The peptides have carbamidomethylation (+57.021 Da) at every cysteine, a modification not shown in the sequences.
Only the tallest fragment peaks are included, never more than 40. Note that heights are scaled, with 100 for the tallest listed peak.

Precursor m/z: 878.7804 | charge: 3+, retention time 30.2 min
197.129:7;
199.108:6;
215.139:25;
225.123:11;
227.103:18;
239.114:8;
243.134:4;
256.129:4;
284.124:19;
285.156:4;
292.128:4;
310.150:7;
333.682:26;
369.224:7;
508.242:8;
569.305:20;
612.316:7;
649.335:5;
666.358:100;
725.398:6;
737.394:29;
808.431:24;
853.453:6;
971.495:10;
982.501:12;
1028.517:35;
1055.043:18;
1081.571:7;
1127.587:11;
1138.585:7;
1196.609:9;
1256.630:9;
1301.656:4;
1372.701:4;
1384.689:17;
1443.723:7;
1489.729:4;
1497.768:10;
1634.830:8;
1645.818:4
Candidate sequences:
1. ELGPEPLTYHIQEVGYAAPP[+15.9949]SPPR (confidence 0.65)
2. other (confidence 0.35)
Neutral mass: 2633.319 Da
Interpreted peaks: y6 at 666.358; y10 at 1028.517; y7 at 737.394; y6^2 at 333.682; a2 at 215.139; y8 at 808.431; y5 at 569.305; int(GPE) at 284.124; y19^2 at 1055.043; int(PE) at 227.103; y13 at 1384.689; y11 at 1127.587; b2-H2O at 225.123; y9 at 971.495; y14 at 1497.768; y22^2 at 1196.609; y12 at 1256.630; y15 at 1634.830; b5-H2O at 508.242; int(PLTYH) at 612.316; y3 at 369.224; int(PLTYHI) at 725.398; int(PE-CO) at 199.108; y6-NH3 at 649.335; b15-H2O at 1645.818; y5^2 at 285.156; int(GYA) at 292.128; b13-H2O at 1489.729; b2 at 243.134

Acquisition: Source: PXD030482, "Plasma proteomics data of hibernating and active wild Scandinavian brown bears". Species of origin: Ursus arctos arctos. Sample details: material: blood plasma (EDTA); extract: 50K MWCO filter permeate. For digestion, trypsin was used. Peptides were fragmented with HCD and the spectra were recorded on Q Exactive HF.